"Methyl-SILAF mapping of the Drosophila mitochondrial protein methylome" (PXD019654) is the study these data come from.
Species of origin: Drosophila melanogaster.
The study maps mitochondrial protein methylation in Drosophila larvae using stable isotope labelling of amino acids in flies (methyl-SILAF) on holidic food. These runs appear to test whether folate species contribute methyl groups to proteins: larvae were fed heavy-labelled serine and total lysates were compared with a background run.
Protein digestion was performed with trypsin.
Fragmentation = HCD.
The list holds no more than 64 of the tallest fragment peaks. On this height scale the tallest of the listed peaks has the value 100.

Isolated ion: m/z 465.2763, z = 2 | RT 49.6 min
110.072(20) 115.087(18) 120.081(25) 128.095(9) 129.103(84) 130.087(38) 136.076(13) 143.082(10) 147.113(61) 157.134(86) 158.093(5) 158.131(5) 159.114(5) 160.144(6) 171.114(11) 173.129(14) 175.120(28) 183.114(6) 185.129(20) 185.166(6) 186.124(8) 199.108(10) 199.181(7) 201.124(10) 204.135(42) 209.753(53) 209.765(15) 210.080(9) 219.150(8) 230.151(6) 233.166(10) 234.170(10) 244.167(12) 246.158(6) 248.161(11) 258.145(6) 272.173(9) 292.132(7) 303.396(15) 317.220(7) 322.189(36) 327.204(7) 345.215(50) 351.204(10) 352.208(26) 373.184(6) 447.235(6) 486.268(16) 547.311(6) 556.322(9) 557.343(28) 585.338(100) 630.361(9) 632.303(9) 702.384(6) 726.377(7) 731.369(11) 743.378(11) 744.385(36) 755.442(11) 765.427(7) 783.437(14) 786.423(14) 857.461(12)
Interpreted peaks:
147.11,y1
248.16,y2
345.22,y3
373.18,b3
486.27,b4
585.34,b5
783.44,b7
129.10,y1-H2O
130.09,y1-NH3
230.15,y2-H2O
327.20,y3-H2O
765.43,b7-H2O
557.34,a5
755.44,a7
Peptide candidates:
* TRDLVPTK (confidence 99%)
Chemical formula: C40H72N12O13
Calculated monoisotopic mass: 928.5342 Da
Mass error: +4.2 ppm
Cleavages seen: 5 of 7
Taxon: Drosophila melanogaster
Observed mass: 928.538 Da
Residues whose order the peaks leave open: T1-D3